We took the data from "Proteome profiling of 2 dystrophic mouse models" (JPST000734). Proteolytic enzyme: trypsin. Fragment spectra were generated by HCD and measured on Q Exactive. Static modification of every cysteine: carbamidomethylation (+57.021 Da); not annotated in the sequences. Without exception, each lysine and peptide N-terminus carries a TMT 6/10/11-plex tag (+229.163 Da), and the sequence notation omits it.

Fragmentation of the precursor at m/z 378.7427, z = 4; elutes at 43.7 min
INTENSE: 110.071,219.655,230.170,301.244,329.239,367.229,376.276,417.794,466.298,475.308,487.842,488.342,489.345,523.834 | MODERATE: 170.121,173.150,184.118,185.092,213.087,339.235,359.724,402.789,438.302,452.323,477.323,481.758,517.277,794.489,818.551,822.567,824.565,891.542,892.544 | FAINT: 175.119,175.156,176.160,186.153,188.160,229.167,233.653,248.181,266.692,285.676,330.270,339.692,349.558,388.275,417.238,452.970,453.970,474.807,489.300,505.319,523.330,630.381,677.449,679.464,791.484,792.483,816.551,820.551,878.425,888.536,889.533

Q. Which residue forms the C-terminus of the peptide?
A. Lysine, i.e. K.

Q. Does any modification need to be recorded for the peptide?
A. No.

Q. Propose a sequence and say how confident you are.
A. VHPDKTK, confident, 99%

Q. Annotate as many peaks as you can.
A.
imm H 110.071
PD-28 internal 185.092
PD internal 213.087
intact tag 230.170
b2^2 233.653
a1 301.244
b1 329.239
b4^2 339.692
y5^3 349.558
y1 376.276
y3^2 417.794
a2 438.302
b2 466.298
y4^2 475.308
y2 477.323
y5^2 523.834

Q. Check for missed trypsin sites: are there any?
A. 1, C-terminal to K5.